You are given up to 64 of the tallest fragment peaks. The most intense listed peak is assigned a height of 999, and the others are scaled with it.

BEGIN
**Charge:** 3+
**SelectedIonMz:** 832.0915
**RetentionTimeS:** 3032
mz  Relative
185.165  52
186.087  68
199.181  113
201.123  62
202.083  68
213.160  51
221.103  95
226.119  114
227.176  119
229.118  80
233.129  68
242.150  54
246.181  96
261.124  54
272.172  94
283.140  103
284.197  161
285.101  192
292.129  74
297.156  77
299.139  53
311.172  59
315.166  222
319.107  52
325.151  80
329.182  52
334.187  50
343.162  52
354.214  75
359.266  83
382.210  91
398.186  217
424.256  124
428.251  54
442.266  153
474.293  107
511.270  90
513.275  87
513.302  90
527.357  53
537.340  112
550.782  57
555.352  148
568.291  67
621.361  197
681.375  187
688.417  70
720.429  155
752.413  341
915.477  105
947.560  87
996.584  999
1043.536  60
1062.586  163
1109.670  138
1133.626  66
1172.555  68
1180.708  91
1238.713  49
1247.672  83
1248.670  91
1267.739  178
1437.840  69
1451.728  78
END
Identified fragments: 246.181 y2 | 359.266 y3 | 474.293 y4 | 621.361 y5 | 720.429 y6 | 947.560 y8 | 1062.586 y9 | 1133.626 y10 | 1247.672 y11 | 1451.728 y13 | 285.101 b2 | 398.186 b3 | 511.270 b4 | 568.291 b5 | 681.375 b6 | 752.413 b7 | 915.477 b8 | 1043.536 b9 | 550.782 b10^2 | 221.103 b2-CH4SO | 334.187 b3-CH4SO | 688.417 b7-CH4SO | 242.150 GLA internal | 284.197 LLG internal | 319.107 GM(ox)N internal | 343.162 DNL internal | 1248.670 y11+i
Peptide call: M(ox)HLLGLAYQGM(ox)NADNLVFDLVK
Assignment confidence: firm
Modified residues: oxidation on M1 and oxidation on M11; Chemical formula: C111H176N28O33S2; Precursor error: +5.2 ppm; Cleavages seen: 18 of 21; Source protein: Methyl-coenzyme M reductase I subunit beta (mcrB, O27236); Residues: 236-257; Protein's organism: Methanothermobacter thermautotrophicus; Neutral mass: 2493.253 Da

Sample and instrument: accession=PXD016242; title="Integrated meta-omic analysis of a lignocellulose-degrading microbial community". Sample conditions: organism: SEM1b microbial consortium (Ruminiclostridium thermocellum, Coprothermobacter proteolyticus, Methanothermobacter thermautotrophicus and others); material: cells from culture; medium: spruce cellulose medium; time: 38 h. Proteins were subjected to digestion with trypsin. MS2 spectra: HCD, acquired on Q Exactive.